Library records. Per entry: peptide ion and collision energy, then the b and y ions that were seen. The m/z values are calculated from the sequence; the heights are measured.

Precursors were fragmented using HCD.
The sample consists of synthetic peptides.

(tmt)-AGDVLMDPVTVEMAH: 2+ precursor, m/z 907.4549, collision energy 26
[156.077, 0.80] = y_1
[227.114, 0.32] = y_2
[301.207, 0.03] = b_1
[358.154, 0.22] = y_3
[473.256, 0.22] = b_3
[487.197, 0.19] = y_4
[572.324, 0.09] = b_4
[586.265, 0.08] = y_5
[685.408, 0.12] = b_5
[687.313, 0.08] = y_6
[816.449, 0.17] = b_6
[883.434, 0.40] = y_8
[931.476, 1.00] = b_7
[998.461, 0.03] = y_9
[1028.528, 0.01] = b_8
[1127.597, 0.20] = b_9
[1129.502, 0.02] = y_10
[1228.645, 0.07] = b_10
[1242.586, 0.02] = y_11
[1327.713, 0.08] = b_11
[1341.654, 0.07] = y_12
[1456.755, 0.13] = b_12
[1587.796, 0.12] = b_13
[1658.833, 0.20] = b_14

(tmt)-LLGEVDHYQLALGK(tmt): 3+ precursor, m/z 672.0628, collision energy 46
[343.254, 0.37] = b_1
[376.276, 0.22] = y_1
[433.297, 0.40] = y_2
[456.338, 0.23] = b_2
[497.282, 0.23] = b_7++
[513.360, 0.15] = b_3
[546.381, 0.21] = y_3
[578.814, 0.02] = b_8++
[617.418, 0.23] = y_4
[642.402, 0.53] = b_4
[642.843, 0.02] = b_9++
[699.385, 0.02] = b_10++
[730.502, 0.09] = y_5
[741.471, 0.15] = b_5
[856.498, 1.00] = b_6
[993.557, 0.04] = b_7

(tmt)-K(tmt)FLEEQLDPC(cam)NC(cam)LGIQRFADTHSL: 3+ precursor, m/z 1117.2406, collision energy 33
[110.071, 0.11] = imm. H
[219.134, 0.01] = y_2
[356.193, 0.10] = y_3
[367.752, 0.02] = b_2++
[424.294, 0.03] = b_3++
[457.241, 0.13] = y_4
[488.815, 0.07] = b_4++
[553.337, 0.08] = b_5++
[572.267, 0.03] = y_5
[587.428, 0.08] = b_1
[617.366, 0.27] = b_6++
[643.305, 0.03] = y_6
[673.908, 0.13] = b_7++
[731.421, 1.00] = b_8++
[734.497, 0.02] = b_2
[779.948, 0.01] = b_9++
[790.373, 0.02] = y_7
[816.402, 0.02] = y_14++
[847.581, 0.03] = b_3
[859.963, 0.03] = b_10++
[896.417, 0.02] = y_15++
[916.984, 0.03] = b_11++
[944.943, 0.38] = y_16++
[946.474, 0.03] = y_8
[976.623, 0.05] = b_4
[997.000, 0.04] = b_12++
[1002.457, 0.01] = y_17++
[1187.617, 0.03] = y_10
[1233.724, 0.05] = b_6
[1244.638, 0.09] = y_11
[1346.808, 0.04] = b_7
[1357.722, 0.03] = y_12
[1447.241, 0.07] = b_20++
[1461.835, 0.32] = b_8
[1497.765, 0.03] = b_21++
[1517.753, 0.01] = y_13
[1631.796, 0.02] = y_14

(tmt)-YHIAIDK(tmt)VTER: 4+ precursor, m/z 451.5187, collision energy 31
[175.119, 0.13] = y_1
[265.650, 0.19] = b_2++
[322.192, 0.12] = b_3++
[357.710, 0.10] = b_4++
[393.234, 0.15] = b_1
[405.209, 0.03] = y_3
[431.271, 0.20] = y_5++
[433.932, 0.03] = b_7+++
[470.947, 0.02] = y_10+++
[471.766, 0.01] = b_6++
[488.785, 0.23] = y_6++
[504.278, 0.02] = y_4
[530.292, 0.75] = b_2
[543.652, 0.01] = b_10+++
[545.327, 0.51] = y_7++
[580.845, 1.00] = y_8++
[637.388, 0.12] = y_9++
[643.377, 0.03] = b_3
[714.414, 0.02] = b_4

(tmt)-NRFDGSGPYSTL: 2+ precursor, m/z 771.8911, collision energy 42
[132.102, 0.15] = y_1
[233.150, 0.22] = y_2
[344.213, 0.12] = b_1
[453.735, 0.18] = b_6++
[482.246, 0.65] = b_7++
[500.314, 0.10] = b_2
[530.772, 1.00] = b_8++
[580.298, 0.03] = y_5
[612.304, 0.28] = b_9++
[637.319, 0.01] = y_6
[655.820, 0.13] = b_10++
[706.344, 0.02] = b_11++
[762.410, 0.35] = b_4
[819.431, 0.06] = b_5
[906.463, 0.08] = b_6
[963.485, 0.40] = b_7
[1060.537, 0.03] = b_8
[1223.601, 0.02] = b_9
[1310.633, 0.01] = b_10